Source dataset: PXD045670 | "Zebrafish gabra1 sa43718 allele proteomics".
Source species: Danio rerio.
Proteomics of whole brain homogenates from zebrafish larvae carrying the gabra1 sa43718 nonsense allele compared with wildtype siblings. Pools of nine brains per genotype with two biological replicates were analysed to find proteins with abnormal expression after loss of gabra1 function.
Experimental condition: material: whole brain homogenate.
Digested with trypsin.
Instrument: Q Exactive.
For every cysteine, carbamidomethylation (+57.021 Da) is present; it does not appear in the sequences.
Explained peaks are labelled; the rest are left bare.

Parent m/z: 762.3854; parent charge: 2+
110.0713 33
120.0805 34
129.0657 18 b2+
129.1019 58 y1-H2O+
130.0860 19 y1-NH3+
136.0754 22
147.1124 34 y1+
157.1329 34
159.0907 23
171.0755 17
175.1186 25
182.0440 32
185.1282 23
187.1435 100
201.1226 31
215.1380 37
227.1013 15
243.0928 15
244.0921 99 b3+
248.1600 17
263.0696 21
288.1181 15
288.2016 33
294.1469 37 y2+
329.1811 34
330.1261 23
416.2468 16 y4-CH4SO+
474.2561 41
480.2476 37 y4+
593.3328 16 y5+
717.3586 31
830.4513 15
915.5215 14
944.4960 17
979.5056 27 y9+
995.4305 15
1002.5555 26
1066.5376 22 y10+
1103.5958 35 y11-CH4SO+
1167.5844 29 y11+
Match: AGDITSSEGILSVM(ox)K
Posterior probability: 99%
Mods: oxidation on M14
Calculated mass: 1522.7549 Da
Error: +0.9 ppm
Intensity explained: 38%
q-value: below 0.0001
Taxon: Danio rerio
Observed mass: 1522.756 Da